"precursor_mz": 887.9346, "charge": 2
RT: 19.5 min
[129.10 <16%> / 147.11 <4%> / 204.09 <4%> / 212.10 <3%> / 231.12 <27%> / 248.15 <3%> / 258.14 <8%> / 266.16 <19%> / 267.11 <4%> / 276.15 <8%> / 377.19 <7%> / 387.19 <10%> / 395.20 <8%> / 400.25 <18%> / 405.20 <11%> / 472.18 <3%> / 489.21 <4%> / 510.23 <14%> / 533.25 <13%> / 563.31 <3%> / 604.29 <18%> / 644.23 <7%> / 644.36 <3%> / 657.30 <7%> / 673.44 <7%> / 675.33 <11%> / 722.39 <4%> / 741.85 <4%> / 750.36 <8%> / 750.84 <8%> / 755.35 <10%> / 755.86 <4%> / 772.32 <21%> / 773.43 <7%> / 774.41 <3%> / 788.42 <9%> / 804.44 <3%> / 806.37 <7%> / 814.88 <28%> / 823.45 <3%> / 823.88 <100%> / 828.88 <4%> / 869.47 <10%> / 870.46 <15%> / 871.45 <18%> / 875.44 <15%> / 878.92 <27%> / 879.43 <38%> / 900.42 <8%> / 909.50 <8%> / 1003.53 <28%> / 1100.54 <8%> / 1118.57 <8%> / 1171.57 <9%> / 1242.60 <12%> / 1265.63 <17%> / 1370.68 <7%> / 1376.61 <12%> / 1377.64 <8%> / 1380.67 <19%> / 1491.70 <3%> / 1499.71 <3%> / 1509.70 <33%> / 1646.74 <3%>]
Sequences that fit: {"KHEDFDKSLAAQEEK": 0.99}
Mods: none; Elemental formula: C76H119N21O28; Error: +0.7 ppm; Matched intensity: 78%; Cleavages seen: 14 of 14; Observed mass: 1773.855 Da
Assignments: y1-H2O at 129.10 | y1 at 147.11 | b2-H2O at 248.15 | y2-H2O at 258.14 | b2 at 266.16 | internal-HE at 267.11 | y2 at 276.15 | b3-H2O at 377.19 | y3-H2O at 387.19 | b3 at 395.20 | internal-KSLA at 400.25 | y3 at 405.20 | b4 at 510.23 | y4 at 533.25 | y5 at 604.29 | b5 at 657.30 | y6 at 675.33 | b13-NH3²⁺ at 741.85 | b13²⁺ at 750.36 | y13²⁺ at 755.35 | b6 at 772.32 | y7 at 788.42 | b14-NH3²⁺ at 806.37 | b14²⁺ at 814.88 | y14²⁺ at 823.88 | y8 at 875.44 | precursor-H2O²⁺ at 878.92 | precursor-NH3²⁺ at 879.43 | b7 at 900.42 | y9 at 1003.53 | b9 at 1100.54 | y10 at 1118.57 | b10 at 1171.57 | b11 at 1242.60 | y11 at 1265.63 | b12 at 1370.68 | y12 at 1380.67 | y13-H2O at 1491.70 | b13 at 1499.71 | y13 at 1509.70 | y14 at 1646.74

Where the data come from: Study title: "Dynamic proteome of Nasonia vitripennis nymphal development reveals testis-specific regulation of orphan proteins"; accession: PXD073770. Derived from Nasonia vitripennis. The proteins had been digested by trypsin. The instrument used was Q Exactive HF.